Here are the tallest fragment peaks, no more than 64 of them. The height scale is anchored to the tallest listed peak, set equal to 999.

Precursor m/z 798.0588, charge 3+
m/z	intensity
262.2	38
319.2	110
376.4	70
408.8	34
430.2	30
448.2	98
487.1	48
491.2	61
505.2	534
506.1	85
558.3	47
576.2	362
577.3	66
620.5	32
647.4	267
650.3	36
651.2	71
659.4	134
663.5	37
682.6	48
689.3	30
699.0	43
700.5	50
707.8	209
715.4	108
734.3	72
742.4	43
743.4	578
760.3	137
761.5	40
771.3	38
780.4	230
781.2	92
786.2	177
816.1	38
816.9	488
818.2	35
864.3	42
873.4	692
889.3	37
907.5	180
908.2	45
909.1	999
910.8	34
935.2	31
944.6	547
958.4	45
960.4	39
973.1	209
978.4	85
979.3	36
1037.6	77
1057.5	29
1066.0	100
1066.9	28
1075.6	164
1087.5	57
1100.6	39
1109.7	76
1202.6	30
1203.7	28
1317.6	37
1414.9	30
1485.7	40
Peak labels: 262.2 = y(2)+ | 319.2 = y(3)+ | 448.2 = y(4)+ | 576.2 = y(6)+ | 647.4 = y(7)+ | 907.5 = y(9)+ | 978.4 = y(10)+ | 1317.6 = y(13)+ | 659.4 = y(13)++ | 715.4 = b(4)+ | 960.4 = b(7)+ | 1075.6 = b(8)+ | 707.8 = b(11)++ | 1485.7 = b(12)+ | 743.4 = b(12)++ | 816.9 = b(13)++ | 909.1 = b(15)++ | 973.1 = b(17)++ | 1037.6 = b(18)++ | 1066.0 = b(19)++ | 1109.7 = b(20)++ | 430.2 = y(4)-H2O+ | 558.3 = y(6)-H2O+ | 742.4 = y(8)-H2O+ | 1202.6 = y(12)-H2O+ | 650.3 = y(13)-H2O++ | 699.0 = b(11)-H2O++ | 1100.6 = b(20)-H2O++ | 505.2 = y(5)+ or b(2)+ | 760.3 = y(8)+ or y(15)++ | 780.4 = y(16)-NH3++ or y(16)-H2O++ | 873.4 = b(6)+ or b(14)++ | 944.6 = y(19)++ or b(16)++ | 577.3 = y(6)+ M+1 | 979.3 = y(10)+ M+1 | 1203.7 = y(12)-H2O+ M+1
Top candidate: (+229.16)-DC(+57.02)PLTGSDPELAFLAAGEGSR
Confidence: 99%
Runners-up: nothing close
Theoretical neutral mass: 2391.1579 Da
Error: -1.4 ppm
Intensity explained: 83%
Bond coverage: 12 of 20
Source protein: Uncharacterized protein (PAPYR_1757, A0ABQ8UWB6)
Residues: 87-107
Order not fixed by the main ion series: D1-L4, T5-S7, P9-L11, A16-G17

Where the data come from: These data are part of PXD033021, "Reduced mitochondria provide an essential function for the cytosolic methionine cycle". The sample was prepared from Paratrimastix pyriformis. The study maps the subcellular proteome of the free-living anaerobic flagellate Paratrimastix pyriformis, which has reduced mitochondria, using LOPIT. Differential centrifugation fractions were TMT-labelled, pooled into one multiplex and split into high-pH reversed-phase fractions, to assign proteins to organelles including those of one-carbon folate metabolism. The sample: material: cells; tmt channels: differential centrifugation subcellular fractions (LOPIT). Protein digestion was performed with trypsin. Spectra from Orbitrap Fusion, fragmentation method CID. Expect fragment mass errors of up to 0.5 m/z.